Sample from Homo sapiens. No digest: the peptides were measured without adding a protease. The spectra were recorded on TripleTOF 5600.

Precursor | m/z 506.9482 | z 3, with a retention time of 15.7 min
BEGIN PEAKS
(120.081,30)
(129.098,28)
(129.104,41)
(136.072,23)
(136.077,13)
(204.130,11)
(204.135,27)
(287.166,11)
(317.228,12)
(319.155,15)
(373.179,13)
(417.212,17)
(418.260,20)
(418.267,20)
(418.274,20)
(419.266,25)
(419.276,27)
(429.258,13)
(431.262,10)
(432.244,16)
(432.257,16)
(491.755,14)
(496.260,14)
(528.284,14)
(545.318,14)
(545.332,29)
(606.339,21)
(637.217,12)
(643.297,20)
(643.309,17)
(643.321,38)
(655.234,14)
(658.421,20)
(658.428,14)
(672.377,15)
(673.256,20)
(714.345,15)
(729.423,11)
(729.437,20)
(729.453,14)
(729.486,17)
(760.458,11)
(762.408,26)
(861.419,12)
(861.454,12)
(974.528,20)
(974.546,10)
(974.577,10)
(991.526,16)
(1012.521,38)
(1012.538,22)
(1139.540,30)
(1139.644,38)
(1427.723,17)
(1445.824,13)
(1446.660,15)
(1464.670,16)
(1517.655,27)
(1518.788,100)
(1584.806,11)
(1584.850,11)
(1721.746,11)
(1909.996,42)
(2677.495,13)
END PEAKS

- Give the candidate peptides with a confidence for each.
  RKENDFALIIDGK, probability 99%

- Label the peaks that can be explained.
  120.08 [imm F]; 129.10 [y(1)-H2O]; 204.14 [y(2)]; 319.16 [y(3)]; 432.24 [y(4)]; 496.26 [y(9)++]; 528.28 [b(4)]; 545.33 [y(5)]; 643.32 [b(5)]; 658.42 [y(6)]; 729.45 [y(7)]; 861.42 [b(7)]; 974.53 [b(8)]; 991.53 [y(9)]

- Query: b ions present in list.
  b4, b5, b7 and b8.

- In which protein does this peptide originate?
  Phospholipid-transporting ATPase IA (ATP8A1, Q9Y2Q0), residues 735 to 747.